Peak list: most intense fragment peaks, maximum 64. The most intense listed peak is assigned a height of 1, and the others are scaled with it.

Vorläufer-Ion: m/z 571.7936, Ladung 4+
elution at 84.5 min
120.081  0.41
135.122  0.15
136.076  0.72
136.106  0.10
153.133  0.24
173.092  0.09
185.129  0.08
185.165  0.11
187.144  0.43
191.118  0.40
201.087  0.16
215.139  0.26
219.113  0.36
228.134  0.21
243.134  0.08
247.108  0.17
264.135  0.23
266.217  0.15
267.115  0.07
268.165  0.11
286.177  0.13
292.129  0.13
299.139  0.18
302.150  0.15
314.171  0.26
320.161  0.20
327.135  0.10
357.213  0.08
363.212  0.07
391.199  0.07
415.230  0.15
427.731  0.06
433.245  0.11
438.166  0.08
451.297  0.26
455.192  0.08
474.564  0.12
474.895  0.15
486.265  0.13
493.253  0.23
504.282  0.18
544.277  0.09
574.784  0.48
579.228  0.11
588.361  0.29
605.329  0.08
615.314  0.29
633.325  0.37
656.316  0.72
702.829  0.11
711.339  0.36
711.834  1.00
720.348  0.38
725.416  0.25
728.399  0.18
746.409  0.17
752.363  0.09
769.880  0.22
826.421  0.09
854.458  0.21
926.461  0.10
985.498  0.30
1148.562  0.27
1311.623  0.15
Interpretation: FATLAELVQYYMEHHGQLK[Label:13C(6)] [confident]
PTMs: a heavy SILAC label on K19
Molecular formula: C99[13C]6H156N26O29S
Error: -0.0 ppm
Bond coverage: 16 of 18
Protein's organism: Homo sapiens
Measured neutral mass: 2283.145 Da
Order not fixed by the main ion series: F1-A2, G16-Q17
Peak assignments:
711.834 → y11-17(2+)
136.076 → imm Y
656.316 → y10(2+)
574.784 → y9(2+)
187.144 → int TL-28
120.081 → imm F
191.118 → a2
720.348 → y11(2+)
633.325 → b6
219.113 → b2
985.498 → y8
615.314 → b6-18
588.361 → y5
1148.562 → y9
314.171 → int LAE
215.139 → int TL
451.297 → y4
725.416 → y6
153.133 → y1
493.253 → y8(2+)
264.135 → int QY-28
769.880 → y12(2+)
854.458 → y7
228.134 → int VQ
320.161 → b3
504.282 → b5
299.139 → int YY-28
728.399 → b7-18
746.409 → b7
201.087 → int AE
1311.623 → y10
302.150 → b3-18
266.217 → y2
135.122 → y1-18
415.230 → b4-18
286.177 → int ATL
292.129 → int QY
268.165 → int ATL-18
433.245 → b4
926.461 → y15(2+)
136.106 → y1-17
327.135 → int YY
173.092 → int AT
826.421 → y13(2+)
357.213 → int ATLA
185.129 → int LA
455.192 → int QYY
605.329 → a6
243.134 → int EL
363.212 → y6(2+)
391.199 → int VQY
427.731 → y7(2+)

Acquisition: The sample analysed here came from Homo sapiens. Recorded for this sample: material: kidney cells; treatment: proteasome inhibitor MG132; dose: 1 mM; time: 16 hours; medium: SILAC DMEM with 10% dialyzed fetal bovine serum; extract: K-ε-GG ubiquitin remnant peptide enrichment; method: SILAC (heavy Arg10/Lys6 vs light), Orbitrap Elite; silac mix: ASB11 overexpression (heavy) vs empty vector (light). Protein cleavage by trypsin. Frag. method: HCD.